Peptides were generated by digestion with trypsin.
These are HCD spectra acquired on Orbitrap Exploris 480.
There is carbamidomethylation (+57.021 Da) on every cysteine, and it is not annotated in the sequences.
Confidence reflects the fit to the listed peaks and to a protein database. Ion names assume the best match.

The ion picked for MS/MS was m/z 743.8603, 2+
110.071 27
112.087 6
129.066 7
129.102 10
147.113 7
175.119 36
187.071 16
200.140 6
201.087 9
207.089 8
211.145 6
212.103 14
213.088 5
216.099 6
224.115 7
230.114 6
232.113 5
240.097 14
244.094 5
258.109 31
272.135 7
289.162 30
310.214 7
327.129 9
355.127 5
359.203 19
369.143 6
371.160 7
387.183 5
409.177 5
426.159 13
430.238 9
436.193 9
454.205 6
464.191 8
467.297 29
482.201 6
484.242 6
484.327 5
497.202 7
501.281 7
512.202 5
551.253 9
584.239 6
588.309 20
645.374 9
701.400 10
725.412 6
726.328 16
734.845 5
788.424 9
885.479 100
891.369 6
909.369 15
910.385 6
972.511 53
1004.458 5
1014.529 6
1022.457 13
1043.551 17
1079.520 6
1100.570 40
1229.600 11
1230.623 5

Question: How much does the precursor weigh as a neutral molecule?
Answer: A neutral mass of 1485.706 Da follows from (m/z − 1.00728) × 2.

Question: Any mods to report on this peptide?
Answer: No, none.

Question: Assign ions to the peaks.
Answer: 175.119: y1 | 359.203: y3 | 430.238: y4 | 501.281: y5 | 588.309: y6 | 701.400: y7 | 788.424: y8 | 885.479: y9 | 972.511: y10 | 1043.551: y11 | 1100.570: y12 | 187.071: b2 | 258.109: b3 | 240.097: b3-H2O | 369.143: b4-H2O | 426.159: b5-H2O | 497.202: b6-H2O | 230.114: a3 | 129.066: GA internal | 201.087: AE internal | 216.099: GAS internal | 112.087: immonium R-NH3

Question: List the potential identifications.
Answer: EGAEGASPSLSAAPSR, confident

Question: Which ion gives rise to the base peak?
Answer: Peak at m/z 885.479, assigned y9: the last 9 residues (PSLSAAPSR), charge 1+.

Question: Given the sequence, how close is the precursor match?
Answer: Calculated m/z: 743.8603; error: +0.1 ppm.

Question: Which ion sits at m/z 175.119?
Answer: That peak, m/z 175.119, is y1: the last residue (R), charge 1+.

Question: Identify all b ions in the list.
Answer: b2 and b3.